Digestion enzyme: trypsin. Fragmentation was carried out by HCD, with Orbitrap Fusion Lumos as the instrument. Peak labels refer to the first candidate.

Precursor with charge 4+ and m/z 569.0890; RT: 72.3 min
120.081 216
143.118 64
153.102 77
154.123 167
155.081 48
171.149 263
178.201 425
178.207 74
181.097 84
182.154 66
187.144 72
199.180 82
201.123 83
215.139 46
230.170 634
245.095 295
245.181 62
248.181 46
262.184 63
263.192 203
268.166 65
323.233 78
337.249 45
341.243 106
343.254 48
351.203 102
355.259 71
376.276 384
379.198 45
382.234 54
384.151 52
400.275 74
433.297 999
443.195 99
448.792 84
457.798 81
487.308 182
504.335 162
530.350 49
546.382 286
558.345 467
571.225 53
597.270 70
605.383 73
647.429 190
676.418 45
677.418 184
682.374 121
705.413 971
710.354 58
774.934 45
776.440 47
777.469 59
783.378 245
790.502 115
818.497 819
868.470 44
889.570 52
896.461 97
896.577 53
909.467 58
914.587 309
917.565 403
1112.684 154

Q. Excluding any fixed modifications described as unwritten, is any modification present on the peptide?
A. Yes, record a TMT 6/10/11-plex tag on the N-terminus, oxidation on M9 and a TMT 6/10/11-plex tag on K18.

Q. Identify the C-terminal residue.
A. Lysine, i.e. K.

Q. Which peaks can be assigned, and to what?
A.
immonium F 120.081
PG internal 155.081
LT-CO internal 187.144
IS internal 201.123
LT internal 215.139
tag ion 230.170
PM(+15.99) internal 245.095
PGL internal 268.166
y1 376.276
b2 400.275
y2 433.297
PM(+15.99)PT internal 443.195
y7-H2O(2+) 448.792
y7(2+) 457.798
b3 487.308
a4 530.350
y3 546.382
b4 558.345
PM(+15.99)PTPG internal 597.270
y4 647.429
a5 677.418
b5 705.413
a6 790.502
b6 818.497
a7 889.570
y7-H2O 896.577
y7 914.587
b7 917.565
y9 1112.684

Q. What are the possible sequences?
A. (+229.16)-GISAFLVPM(+15.99)PTPGLTLGK(+229.16) (confident, 99%)